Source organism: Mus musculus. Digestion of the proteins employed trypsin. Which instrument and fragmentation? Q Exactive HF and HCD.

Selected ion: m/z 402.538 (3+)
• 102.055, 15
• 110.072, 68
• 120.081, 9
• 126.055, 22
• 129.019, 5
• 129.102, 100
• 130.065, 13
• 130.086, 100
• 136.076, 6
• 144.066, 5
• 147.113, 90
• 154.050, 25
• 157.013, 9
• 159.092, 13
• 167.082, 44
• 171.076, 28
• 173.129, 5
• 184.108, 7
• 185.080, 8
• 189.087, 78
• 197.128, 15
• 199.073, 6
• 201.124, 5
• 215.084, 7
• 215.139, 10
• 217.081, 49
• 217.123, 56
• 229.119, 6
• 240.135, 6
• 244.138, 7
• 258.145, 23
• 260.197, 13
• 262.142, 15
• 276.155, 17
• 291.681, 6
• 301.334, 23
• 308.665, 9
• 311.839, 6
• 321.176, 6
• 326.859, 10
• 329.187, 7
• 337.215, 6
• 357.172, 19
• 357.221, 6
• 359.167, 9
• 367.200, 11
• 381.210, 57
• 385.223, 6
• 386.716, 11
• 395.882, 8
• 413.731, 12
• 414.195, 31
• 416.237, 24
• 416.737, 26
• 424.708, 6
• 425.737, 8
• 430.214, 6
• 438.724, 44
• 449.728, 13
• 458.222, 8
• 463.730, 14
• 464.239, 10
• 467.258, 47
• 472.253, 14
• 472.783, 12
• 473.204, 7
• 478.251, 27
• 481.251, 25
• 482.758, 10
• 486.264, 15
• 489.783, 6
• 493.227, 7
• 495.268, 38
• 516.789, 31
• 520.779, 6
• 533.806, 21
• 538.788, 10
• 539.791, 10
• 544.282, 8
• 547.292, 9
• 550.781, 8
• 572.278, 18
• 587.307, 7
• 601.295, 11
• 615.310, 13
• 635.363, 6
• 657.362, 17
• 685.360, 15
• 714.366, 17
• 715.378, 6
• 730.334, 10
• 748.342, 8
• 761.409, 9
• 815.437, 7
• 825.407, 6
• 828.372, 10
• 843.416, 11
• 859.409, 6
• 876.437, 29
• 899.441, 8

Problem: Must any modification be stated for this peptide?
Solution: Negative.

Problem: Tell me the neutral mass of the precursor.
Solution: In daltons, 1204.592, from (m/z − 1.00728) × 3.

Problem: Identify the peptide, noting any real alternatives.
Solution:
1. KKSPSEGTDEK (prob. 95%)

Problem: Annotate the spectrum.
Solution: 102.055 immonium E, 129.102 b2^2+, 130.086 y1-17, 147.113 y1, 258.145 y2-18, 276.155 y2, 329.187 b6^2+, 657.362 b6, 714.366 b7, 815.437 b8